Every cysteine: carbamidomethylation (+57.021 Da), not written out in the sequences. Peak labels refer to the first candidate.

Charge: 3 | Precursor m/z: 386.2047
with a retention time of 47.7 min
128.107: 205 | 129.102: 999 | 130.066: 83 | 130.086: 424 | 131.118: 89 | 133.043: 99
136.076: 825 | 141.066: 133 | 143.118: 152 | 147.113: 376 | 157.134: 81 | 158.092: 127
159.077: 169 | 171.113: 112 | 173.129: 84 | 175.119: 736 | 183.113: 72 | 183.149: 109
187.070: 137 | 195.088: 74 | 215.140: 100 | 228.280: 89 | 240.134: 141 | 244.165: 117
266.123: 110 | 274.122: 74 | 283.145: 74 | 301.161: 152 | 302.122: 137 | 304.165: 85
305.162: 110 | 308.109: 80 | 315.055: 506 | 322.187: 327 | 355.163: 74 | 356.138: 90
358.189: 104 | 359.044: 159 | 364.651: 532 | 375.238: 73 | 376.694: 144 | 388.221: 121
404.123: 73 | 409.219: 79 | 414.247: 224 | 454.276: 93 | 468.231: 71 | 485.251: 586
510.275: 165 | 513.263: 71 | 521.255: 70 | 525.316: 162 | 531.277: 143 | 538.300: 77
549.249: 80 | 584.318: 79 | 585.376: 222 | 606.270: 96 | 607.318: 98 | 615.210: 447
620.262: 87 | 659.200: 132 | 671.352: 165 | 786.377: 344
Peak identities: [(175.119, "y_1"), (322.187, "y_2"), (485.251, "y_3"), (584.318, "y_4"), (671.352, "y_5"), (786.377, "y_6"), (158.092, "y_1-NH3"), (305.162, "y_2-NH3"), (215.140, "a_2"), (136.076, "imm. Y")]
Candidate sequences:
1. IEKDSVYFR - 0.99
Monoisotopic mass: 1155.5924 Da
Mass error: -0.1 ppm
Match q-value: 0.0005
From protein: p23-like protein (692504, Q5CCL6)
Organism: Bombyx mori
Precursor neutral mass: 1155.592 Da
Order taken from the database: I1-K3

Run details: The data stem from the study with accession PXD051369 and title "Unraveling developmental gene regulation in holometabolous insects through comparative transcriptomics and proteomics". The analysed material came from Bombyx mori. Digestion of the proteins employed trypsin. MS/MS on Orbitrap Exploris 480, fragmentation by HCD.